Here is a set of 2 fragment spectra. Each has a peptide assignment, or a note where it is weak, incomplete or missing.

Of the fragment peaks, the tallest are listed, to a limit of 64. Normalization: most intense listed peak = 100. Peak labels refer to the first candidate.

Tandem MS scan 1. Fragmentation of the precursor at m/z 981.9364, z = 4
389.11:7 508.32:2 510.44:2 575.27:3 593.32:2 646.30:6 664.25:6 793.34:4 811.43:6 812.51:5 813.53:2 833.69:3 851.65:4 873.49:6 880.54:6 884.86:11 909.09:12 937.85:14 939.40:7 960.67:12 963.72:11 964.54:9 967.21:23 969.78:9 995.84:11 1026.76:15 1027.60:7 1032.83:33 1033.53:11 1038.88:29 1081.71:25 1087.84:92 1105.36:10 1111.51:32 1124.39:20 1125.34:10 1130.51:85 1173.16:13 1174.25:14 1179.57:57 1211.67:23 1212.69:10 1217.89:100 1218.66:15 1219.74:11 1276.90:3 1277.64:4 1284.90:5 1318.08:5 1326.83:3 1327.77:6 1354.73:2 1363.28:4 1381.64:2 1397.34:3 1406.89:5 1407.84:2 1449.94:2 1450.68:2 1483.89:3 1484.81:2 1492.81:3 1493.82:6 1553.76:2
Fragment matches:
y14²⁺ 873.49
y22²⁺ 1327.77
y23²⁺ 1363.28
y23³⁺ 909.09
y24²⁺ 1406.89
y25³⁺ 967.21
y26²⁺ 1493.82
y27³⁺ 1038.88
y28³⁺ 1087.84
y29³⁺ 1111.51
y30³⁺ 1130.51
y32³⁺ 1217.89
b3 389.11
b5 593.32
b6 664.25
b7 811.43
b8 939.40
b18²⁺ 969.78
b5-H2O 575.27
b6-H2O 646.30
b7-H2O 793.34
b18-H2O²⁺ 960.67
b20-H2O²⁺ 1081.71
y31³⁺ or b31³⁺ 1179.57
Best candidate: SWDFGAFQSSSATDSSM[Oxidation]EEIFQHLMAYHQEASKR
Estimated confidence: uncertain
Competing matches: SWDFGAFQSSSATDSSMEEIFQHLM[Oxidation]AYHQEASKR, outside chance

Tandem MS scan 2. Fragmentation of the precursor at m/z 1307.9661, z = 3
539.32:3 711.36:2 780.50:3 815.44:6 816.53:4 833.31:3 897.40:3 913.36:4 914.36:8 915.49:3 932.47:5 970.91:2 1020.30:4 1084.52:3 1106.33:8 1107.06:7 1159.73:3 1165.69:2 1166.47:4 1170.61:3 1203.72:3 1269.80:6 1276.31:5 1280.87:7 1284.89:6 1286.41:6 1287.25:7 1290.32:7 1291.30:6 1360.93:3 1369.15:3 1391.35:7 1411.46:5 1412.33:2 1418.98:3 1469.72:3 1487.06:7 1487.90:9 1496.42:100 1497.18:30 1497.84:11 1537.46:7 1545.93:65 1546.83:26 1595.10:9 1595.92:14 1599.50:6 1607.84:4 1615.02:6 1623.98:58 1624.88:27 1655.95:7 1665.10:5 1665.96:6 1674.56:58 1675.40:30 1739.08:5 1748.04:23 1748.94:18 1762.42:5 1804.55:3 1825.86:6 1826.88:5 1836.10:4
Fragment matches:
y5 539.32
y7 711.36
y9 897.40
y12 1170.61
y18 1825.86
y31²⁺ 1595.10
b8 833.31
b9 932.47
b8-H2O 815.44
y18 M+1 1826.88
Best candidate: GEELFTGVVPILVELDGDVNGHKFSVSGEGEGDATYGK
Estimated confidence: probable

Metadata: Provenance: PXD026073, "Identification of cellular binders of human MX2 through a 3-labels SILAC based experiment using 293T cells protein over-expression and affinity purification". Sampled organism(s): Homo sapiens. The study searches for cellular proteins that bind the interferon-induced antiviral protein MX2 in human 293T cells. Tagged MX2, MX1, the MX2 R11-13A mutant, GFP or GFP fused to the MX2 amino-terminal domain, or empty vector were over-expressed in cells labelled by 3-plex SILAC, affinity purified, pooled and compared by binding protein ratios. Recorded for this sample: strain: 293T; material: cell lysate; extract: streptavidin affinity purification. Digestion: trypsin. The spectra were recorded on LTQ Orbitrap Velos. Fragments were measured at unit resolution, so match them within 0.5 m/z.